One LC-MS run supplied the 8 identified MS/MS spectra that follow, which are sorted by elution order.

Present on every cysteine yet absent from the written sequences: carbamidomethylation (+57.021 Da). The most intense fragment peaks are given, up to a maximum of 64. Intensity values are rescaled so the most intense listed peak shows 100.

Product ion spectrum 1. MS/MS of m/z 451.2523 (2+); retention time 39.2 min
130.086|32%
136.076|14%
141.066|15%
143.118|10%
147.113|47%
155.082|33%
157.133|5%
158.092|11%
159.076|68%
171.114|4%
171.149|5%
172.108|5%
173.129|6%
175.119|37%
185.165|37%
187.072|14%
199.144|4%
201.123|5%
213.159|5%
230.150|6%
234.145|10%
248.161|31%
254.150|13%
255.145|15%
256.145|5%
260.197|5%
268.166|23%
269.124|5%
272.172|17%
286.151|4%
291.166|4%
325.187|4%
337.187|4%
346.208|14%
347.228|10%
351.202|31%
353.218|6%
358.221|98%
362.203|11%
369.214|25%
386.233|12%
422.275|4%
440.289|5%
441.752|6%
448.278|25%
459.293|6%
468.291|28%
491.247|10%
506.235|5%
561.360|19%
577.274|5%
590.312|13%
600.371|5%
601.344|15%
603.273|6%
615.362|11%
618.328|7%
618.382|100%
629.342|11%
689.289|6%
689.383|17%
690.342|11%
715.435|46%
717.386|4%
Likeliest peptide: DAPGLTVTK
Posterior probability: 99%
Fragment ions:
y6	618.382
y7 2+	358.221
a2	159.076
y1	147.113
y7	715.435
int. PG	155.082
y1-NH3	130.086
y2	248.161
y4	448.278
int. PGLT	369.214
int. PGL	268.166
y5	561.360
b2	187.072
int. GL-CO	143.118
y3	347.228
int. TV-CO	173.129
y2-H2O	230.150
int. TV	201.123
y6-H2O	600.371
int. GL	171.114
Probable co-eluting peptide: RFSDASVQSDIK, 3+, precursor 451.57. Ions: y2 260.197, b4 506.235, b5 577.274, y5 590.312, y6 689.383

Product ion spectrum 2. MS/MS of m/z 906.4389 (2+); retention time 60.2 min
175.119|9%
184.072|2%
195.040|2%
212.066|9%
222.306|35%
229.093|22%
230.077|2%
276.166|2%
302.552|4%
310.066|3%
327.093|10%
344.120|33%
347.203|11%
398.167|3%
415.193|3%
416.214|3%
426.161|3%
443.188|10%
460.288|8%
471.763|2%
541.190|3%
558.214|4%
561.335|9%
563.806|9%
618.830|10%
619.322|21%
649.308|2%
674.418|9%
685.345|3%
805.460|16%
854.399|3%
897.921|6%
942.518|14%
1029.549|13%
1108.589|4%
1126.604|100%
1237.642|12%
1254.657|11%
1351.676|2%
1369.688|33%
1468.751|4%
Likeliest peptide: NNDVDQPSHMLTIATR
Posterior probability: 99%
Fragment ions:
y10	1126.604
b3	344.120
y12	1369.688
b2	229.093
y11-NH3 2+	619.322
y7	805.460
y8	942.518
y9	1029.549
y11-NH3	1237.642
y11	1254.657
y3	347.203
b3-NH3	327.093
b4	443.188
y11-H2O 2+	618.830
y6	674.418
y10 2+	563.806
y1	175.119
b2-NH3	212.066
y5	561.335
y4	460.288
p-NH3 2+	897.921
b5	558.214
y10-H2O	1108.589
y13	1468.751
a4	415.193
y12 2+	685.345
b4-NH3	426.161
b5-NH3	541.190
y8 2+	471.763
y12-H2O	1351.676
y2	276.166
int. ND	230.077

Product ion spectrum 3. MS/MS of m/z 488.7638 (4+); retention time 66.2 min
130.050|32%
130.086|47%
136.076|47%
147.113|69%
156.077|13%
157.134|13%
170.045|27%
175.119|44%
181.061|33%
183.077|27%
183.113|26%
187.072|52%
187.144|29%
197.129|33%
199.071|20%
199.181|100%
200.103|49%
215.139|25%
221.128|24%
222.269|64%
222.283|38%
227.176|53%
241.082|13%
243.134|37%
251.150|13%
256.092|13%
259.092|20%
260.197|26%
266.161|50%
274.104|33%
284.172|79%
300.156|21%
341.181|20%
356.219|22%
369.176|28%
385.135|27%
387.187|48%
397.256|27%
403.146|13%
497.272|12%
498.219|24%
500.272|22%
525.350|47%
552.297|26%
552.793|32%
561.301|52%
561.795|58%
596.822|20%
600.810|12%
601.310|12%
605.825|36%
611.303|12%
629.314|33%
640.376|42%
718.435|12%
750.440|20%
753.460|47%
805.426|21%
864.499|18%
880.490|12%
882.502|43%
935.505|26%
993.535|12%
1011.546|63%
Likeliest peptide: LLESGELAQEEIDKIHK
Posterior probability: 99%
Fragment ions:
a2	199.181
y2	284.172
y1	147.113
y8	1011.546
y9-NH3 2+	561.795
b2	227.176
y9-H2O 2+	561.301
int. GE	187.072
y2-H2O	266.161
int. AQ	200.103
int. LESG	387.187
y4	525.350
y6	753.460
y1-NH3	130.086
y7	882.502
y5	640.376
int. LE	243.134
y10 2+	605.825
b6	629.314
int. ESG	274.104
y3	397.256
int. LE-CO	215.139
b5	500.272
b3	356.219
int. GEL	300.156
int. EE	259.092
y10-H2O 2+	596.822
y7-H2O	864.499
int. EE-H2O	241.082
int. ESG-H2O	256.092
int. IH	251.150
int. ESGE	403.146
y8-H2O 2+	497.272
y8-H2O	993.535
b6-H2O	611.303

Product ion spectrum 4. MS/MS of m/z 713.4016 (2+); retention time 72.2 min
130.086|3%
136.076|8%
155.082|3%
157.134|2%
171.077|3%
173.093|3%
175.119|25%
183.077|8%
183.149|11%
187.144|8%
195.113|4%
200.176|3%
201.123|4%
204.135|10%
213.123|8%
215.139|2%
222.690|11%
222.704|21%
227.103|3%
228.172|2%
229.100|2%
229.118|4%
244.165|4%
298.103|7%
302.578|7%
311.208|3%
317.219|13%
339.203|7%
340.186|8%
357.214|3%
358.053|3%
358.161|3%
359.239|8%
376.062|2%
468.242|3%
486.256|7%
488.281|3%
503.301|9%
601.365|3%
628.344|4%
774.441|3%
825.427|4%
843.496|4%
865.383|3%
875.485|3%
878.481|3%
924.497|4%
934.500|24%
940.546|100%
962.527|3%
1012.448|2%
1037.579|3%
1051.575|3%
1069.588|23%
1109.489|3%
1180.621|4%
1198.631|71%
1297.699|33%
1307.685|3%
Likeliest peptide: KVEEPELLEAIR
Posterior probability: 99%
Fragment ions:
y8	940.546
y10	1198.631
y11	1297.699
y1	175.119
y9	1069.588
y3	359.239
b3-NH3	340.186
b4	486.256
b3-H2O	339.203
y10-H2O	1180.621
y7	843.496
b7	825.427
int. VE	229.118
int. VE-CO	201.123
y9-H2O	1051.575
y4	488.281
a2	200.176
int. EP	227.103
int. VEE	358.161
y5	601.365
b4-H2O	468.242
b3	357.214
b2	228.172

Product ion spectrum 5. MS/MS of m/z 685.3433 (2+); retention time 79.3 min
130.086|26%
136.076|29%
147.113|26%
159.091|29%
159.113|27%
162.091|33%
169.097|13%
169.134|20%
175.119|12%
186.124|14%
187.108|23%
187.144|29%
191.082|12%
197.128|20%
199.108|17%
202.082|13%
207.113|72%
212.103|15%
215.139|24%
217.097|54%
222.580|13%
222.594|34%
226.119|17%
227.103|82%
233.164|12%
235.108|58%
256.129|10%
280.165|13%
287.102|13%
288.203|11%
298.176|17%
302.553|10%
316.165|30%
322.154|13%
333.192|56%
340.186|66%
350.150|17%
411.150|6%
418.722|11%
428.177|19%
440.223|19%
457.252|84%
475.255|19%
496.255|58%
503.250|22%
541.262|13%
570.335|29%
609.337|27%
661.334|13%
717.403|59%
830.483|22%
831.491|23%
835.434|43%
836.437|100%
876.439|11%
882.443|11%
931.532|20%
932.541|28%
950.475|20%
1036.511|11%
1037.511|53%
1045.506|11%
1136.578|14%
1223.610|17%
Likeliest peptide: FSVSNPEIYWK
Posterior probability: 99%
Fragment ions:
a2	207.113
int. PEI	340.186
y3	496.255
b2	235.108
y2	333.192
b2-H2O	217.097
y6	835.434
b3-H2O	316.165
W immonium	159.091
Y immonium	136.076
y4	609.337
y1	147.113
y1-NH3	130.086
int. PEIY	503.250
int. SNPE	428.177
y8	1036.511

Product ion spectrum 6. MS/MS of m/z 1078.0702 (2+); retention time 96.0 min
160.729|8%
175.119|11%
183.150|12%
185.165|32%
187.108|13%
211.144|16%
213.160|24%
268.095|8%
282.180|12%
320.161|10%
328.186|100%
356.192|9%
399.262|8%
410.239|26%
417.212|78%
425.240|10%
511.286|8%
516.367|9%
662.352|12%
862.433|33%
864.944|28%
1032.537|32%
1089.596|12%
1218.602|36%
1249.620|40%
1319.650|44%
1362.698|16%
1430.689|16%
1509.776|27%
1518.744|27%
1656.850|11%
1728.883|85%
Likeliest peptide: IVDVPLAQTGEGIAECELLK
Posterior probability: 90%
Fragment ions:
b3	328.186
y16	1728.883
y12	1319.650
y11	1218.602
y7	862.433
y9	1032.537
a2	185.165
y16 2+	864.944
y14	1518.744
int. PLAQ	410.239
b2	213.160
y13-NH3	1430.689
int. PL	211.144
int. PL-CO	183.150
y5	662.352
int. PLA	282.180
int. DVPL	425.240
int. PLAQT	511.286

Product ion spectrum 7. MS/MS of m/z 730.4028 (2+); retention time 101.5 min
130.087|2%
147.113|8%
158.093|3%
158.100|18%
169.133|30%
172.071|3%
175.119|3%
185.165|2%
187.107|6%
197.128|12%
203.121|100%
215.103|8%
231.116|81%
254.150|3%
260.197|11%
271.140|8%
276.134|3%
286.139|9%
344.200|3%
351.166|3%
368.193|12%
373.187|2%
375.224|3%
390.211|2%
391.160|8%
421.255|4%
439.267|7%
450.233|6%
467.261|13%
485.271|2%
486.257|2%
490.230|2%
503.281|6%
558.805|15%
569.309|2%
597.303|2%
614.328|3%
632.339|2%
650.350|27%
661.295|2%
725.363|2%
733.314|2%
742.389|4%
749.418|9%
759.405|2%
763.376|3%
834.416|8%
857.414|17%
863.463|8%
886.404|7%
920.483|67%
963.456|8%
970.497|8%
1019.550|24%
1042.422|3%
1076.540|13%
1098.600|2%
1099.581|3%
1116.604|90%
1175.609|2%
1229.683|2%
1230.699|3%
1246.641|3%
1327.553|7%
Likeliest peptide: MVIPVGNVFQDLK
Posterior probability: 99%
Fragment ions:
a2	203.121
y10	1116.604
b2	231.116
y8	920.483
int. PV-CO	169.133
y5	650.350
y9	1019.550
y10 2+	558.805
int. PVGNV	467.261
int. PVGN	368.193
int. PV	197.128
y2	260.197
y6	749.418
int. VGN	271.140
y7	863.463
int. FQD	391.160
y1	147.113
y4	503.281
b3	344.200
y10-NH3	1099.581
int. PVG	254.150
int. FQ	276.134
int. GN	172.071
int. PVGNVF	614.328
y3	375.224
y4-NH3	486.257
y4-H2O	485.271
int. VFQD	490.230
y10-H2O	1098.600
y5-H2O	632.339
y11	1229.683
y1-NH3	130.087
Probable co-eluting peptide: DVAVLEAMLESGAR, 2+, precursor 730.88. Ions: y1 175.119, b2 215.103, b3 286.139, y4 390.211, y7 763.376, y8 834.416, y9 963.456, y10 1076.540, y11 1175.609, y12 1246.641

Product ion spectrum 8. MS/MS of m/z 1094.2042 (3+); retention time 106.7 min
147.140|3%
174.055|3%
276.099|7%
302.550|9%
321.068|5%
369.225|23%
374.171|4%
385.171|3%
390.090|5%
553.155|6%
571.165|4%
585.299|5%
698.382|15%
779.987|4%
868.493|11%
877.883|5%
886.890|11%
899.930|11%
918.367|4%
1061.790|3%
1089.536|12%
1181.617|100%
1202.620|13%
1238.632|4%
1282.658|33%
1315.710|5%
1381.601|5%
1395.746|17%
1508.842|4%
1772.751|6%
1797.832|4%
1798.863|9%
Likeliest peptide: CCSYIPHPPLSSPFEILTPSEAVISEPPR
Posterior probability: 90%
Fragment ions:
y11	1181.617
y12	1282.658
y3	369.225
y13	1395.746
y6	698.382
y8	868.493
b15 2+	886.890
b4-H2O	553.155
b15-H2O 2+	877.883
b3-H2O	390.090
b2	321.068
y5	585.299
b12-H2O	1381.601
b4	571.165
y14	1508.842
int. PFE	374.171
b7	918.367
int. PSEA	385.171

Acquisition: The biological material was derived from Cajanus cajan. Leaf proteomes of pod borer susceptible Cajanus cajan and resistant wild relative Cajanus platycarpus are compared after Helicoverpa armigera herbivory. The design likely includes control and herbivore-fed leaves at time points such as 96 h. Sample conditions: material: leaf. Proteins were proteolysed with trypsin. Spectra were acquired on Q Exactive HF.